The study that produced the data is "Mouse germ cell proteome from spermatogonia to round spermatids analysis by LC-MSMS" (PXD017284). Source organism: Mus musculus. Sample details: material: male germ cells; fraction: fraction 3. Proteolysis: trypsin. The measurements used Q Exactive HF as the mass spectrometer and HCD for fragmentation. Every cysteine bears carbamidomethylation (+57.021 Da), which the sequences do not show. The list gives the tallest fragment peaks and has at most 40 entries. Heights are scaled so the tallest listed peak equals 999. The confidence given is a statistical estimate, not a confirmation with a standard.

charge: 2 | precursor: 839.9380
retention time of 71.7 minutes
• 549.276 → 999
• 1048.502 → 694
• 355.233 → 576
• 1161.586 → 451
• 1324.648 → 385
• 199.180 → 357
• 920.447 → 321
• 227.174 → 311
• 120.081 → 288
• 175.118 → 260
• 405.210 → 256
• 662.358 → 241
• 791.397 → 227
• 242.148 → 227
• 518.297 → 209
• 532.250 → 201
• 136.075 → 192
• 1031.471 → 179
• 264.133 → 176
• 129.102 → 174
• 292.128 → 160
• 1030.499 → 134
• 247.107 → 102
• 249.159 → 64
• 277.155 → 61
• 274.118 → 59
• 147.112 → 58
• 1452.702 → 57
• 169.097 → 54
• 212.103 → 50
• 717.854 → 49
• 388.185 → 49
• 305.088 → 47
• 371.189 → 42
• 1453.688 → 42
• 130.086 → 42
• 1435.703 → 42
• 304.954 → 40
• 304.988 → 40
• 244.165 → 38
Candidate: LLQYIQEEIPNYR
Estimated probability: 0.99
Lower-ranked matches: none found
Modified residues: none; Elemental formula: C77H119N19O23; Precursor mass error: -6.7 ppm; Explained intensity: 86%; Backbone bonds with an ion: 9 of 12; Source protein: Phosphoribosyl pyrophosphate synthase-associated protein 1 (Prpsap1, Q9D0M1); Location: 157-169; Species: Mus musculus; Neutral mass: 1677.861 Da; Peptide ends: one end was not made by the enzyme
What each peak is:
549.276,y4
1048.502,y8
355.233,b3
1161.586,y9
1324.648,y10
199.180,a2
920.447,y7
227.174,b2
175.118,y1
405.210,int(LQY)
662.358,y5
791.397,y6
242.148,int(LQ)
518.297,b4
532.250,y4-NH3
136.075,immonium Y
1031.471,y8-NH3
264.133,int(QY-CO)
292.128,int(QY)
1030.499,y8-H2O
249.159,int(YI-CO)
277.155,int(YI)
1452.702,y11
212.103,int(PN)
717.854,y11-H2O^2+
371.189,int(IQE)